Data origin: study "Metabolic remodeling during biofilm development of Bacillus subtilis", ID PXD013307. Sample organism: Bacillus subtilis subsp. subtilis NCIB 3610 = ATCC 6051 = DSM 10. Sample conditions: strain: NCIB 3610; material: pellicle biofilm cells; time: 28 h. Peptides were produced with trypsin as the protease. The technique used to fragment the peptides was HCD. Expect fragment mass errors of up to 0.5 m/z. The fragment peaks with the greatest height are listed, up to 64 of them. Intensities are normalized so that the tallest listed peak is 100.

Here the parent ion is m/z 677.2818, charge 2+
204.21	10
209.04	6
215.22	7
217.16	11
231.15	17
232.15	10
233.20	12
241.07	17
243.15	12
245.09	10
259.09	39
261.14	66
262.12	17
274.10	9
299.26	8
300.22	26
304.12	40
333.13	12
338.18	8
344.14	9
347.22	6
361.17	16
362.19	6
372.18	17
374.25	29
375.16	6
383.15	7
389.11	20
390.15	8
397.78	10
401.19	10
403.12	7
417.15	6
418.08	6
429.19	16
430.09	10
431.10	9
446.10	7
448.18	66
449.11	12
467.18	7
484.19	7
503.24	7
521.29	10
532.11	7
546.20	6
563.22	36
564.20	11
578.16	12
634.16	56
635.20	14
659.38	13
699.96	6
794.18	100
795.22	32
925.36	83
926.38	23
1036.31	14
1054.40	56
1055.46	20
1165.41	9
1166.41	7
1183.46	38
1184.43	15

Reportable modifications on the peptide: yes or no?
Yes, the peptide is modified: carbamidomethylation on C6.

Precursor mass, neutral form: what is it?
1352.549 Da = 2 × (m/z − 1.00728).

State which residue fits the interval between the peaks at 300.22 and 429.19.
The interval measures 128.97 and matches glutamate (E), residue mass 129.04.

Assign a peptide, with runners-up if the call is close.
- GLEEMC[Carbamidomethyl]ADSWR, near certain, 99%

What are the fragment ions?
300.22,b3
344.14,y2-NH3
361.17,y2
397.78,y6^2+
401.19,a4
429.19,b4
448.18,y3
449.11,y3 13C
546.20,y4-NH3
563.22,y4
564.20,y4 13C
634.16,y5
635.20,y5 13C
794.18,y6
795.22,y6 13C
925.36,y7
926.38,y7 13C
1054.40,y8
1055.46,y8 13C
1165.41,y9-H2O
1183.46,y9
1184.43,y9 13C

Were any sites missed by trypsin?
Zero.

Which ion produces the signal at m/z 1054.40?
At m/z 1054.40: y8, corresponding to the last 8 residues (EMCADSWR), charge 1+.

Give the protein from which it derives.
UDP-glucose 4-epimerase (galE, P55180), residues 316 to 326.

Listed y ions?
y2, y3, y4, y5, y6, y7, y8 and y9.